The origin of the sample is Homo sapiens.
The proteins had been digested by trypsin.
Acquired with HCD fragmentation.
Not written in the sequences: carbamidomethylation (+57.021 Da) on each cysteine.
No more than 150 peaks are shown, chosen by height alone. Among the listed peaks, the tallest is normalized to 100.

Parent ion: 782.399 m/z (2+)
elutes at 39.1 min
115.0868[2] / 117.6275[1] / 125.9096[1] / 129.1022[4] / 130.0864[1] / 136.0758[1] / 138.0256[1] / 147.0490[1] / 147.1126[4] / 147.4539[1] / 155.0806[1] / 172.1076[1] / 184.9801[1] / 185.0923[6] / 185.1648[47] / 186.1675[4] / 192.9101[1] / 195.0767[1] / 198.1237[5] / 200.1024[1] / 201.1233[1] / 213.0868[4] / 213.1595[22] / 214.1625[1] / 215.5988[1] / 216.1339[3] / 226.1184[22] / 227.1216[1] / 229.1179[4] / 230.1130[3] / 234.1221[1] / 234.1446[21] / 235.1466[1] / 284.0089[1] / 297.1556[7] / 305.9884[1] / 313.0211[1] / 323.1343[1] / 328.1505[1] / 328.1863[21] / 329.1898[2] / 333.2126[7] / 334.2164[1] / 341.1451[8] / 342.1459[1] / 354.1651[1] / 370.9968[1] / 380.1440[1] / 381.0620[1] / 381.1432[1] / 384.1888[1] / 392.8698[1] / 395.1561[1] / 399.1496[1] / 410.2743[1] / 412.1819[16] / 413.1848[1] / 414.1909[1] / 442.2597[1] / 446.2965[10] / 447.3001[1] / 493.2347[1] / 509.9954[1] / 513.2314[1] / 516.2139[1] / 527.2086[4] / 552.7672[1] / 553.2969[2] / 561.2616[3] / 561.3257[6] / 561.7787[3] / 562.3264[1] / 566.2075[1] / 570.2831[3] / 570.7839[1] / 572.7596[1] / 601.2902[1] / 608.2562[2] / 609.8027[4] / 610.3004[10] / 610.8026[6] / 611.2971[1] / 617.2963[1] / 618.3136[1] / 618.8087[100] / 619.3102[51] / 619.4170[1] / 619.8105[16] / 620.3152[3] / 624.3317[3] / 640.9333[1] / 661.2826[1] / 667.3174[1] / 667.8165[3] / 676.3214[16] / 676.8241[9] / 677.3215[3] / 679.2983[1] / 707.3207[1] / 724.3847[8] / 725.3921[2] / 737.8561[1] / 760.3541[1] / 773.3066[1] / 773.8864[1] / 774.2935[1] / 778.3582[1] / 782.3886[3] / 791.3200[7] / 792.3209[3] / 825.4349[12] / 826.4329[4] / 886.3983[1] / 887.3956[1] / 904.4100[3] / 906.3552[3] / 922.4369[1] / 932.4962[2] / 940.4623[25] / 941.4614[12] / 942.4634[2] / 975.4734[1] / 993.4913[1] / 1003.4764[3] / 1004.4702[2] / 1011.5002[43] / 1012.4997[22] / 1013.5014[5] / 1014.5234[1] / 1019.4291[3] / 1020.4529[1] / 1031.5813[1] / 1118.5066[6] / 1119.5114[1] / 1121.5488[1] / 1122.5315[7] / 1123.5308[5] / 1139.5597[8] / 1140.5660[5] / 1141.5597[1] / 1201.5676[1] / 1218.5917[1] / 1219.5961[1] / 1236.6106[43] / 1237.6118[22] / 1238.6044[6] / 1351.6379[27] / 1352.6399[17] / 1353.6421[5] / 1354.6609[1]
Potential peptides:
- VIDPQADTYN(deam)LVSK: near certain, 99%
Mods: deamidation on N10
Elemental formula: C69H110N16O25
Calculated mass: 1562.7828 Da
Matched intensity: 89%
Cleavages seen: 12 of 13
Source protein: Melanoma-associated antigen E2 (MAGEE2, Q8TD90)
Position in protein: 146-159
Observed mass: 1562.783 Da
Residues whose order the peaks leave open: V1-I2
Fragment annotation:
ion	m/z
y1-H2O	129.1022
y1-NH3	130.0864
imm. Y	136.0758
y1	147.1126
int. QA-CO	172.1076
int. DP-CO	185.0923
a2	185.1648
a2 isotope	186.1675
int. PQ-CO	198.1237
int. QA	200.1024
int. ID-CO	201.1233
int. DP	213.0868
b2	213.1595
b2 isotope	214.1625
y2-H2O	216.1339
int. PQ	226.1184
int. PQ isotope	227.1216
int. ID	229.1179
y2	234.1446
y2 isotope	235.1466
int. PQA	297.1556
b3	328.1863
b3 isotope	329.1898
y3	333.2126
y3 isotope	334.2164
int. DPQ	341.1451
int. DPQ isotope	342.1459
int. DTY	380.1440
int. DPQA	412.1819
int. DPQA isotope	413.1848
int. DPQA 2nd isotope	414.1909
y4	446.2965
y4 isotope	447.3001
int. PQADT	513.2314
b5	553.2969
y5	561.3257
y5 isotope	562.3264
y10 2+	570.2831
y10 2+ isotope	570.7839
y11-H2O 2+	609.8027
y11-NH3 2+	610.3004
y11-NH3 2+ isotope	610.8026
y11 2+	618.8087
y11 2+ isotope	619.3102
y11 2+ 2nd isotope	619.8105
y11 2+ 3rd isotope	620.3152
b6	624.3317
y12-H2O 2+	667.3174
y12 2+	676.3214
y12 2+ isotope	676.8241
y12 2+ 2nd isotope	677.3215
y6	724.3847
y6 isotope	725.3921
precursor-NH3 2+	773.8864
y7	825.4349
y7 isotope	826.4329
y8	940.4623
y8 isotope	941.4614
y8 2nd isotope	942.4634
a9	975.4734
y9-H2O	993.4913
b9	1003.4764
y9	1011.5002
y9 isotope	1012.4997
y9 2nd isotope	1013.5014
b10	1118.5066
b10 isotope	1119.5114
y10-H2O	1121.5488
y10-NH3	1122.5315
y10-NH3 isotope	1123.5308
y10	1139.5597
y10 isotope	1140.5660
y10 2nd isotope	1141.5597
y11-H2O	1218.5917
y11-H2O isotope	1219.5961
y11	1236.6106
y11 isotope	1237.6118
y11 2nd isotope	1238.6044
y12	1351.6379
y12 isotope	1352.6399
y12 2nd isotope	1353.6421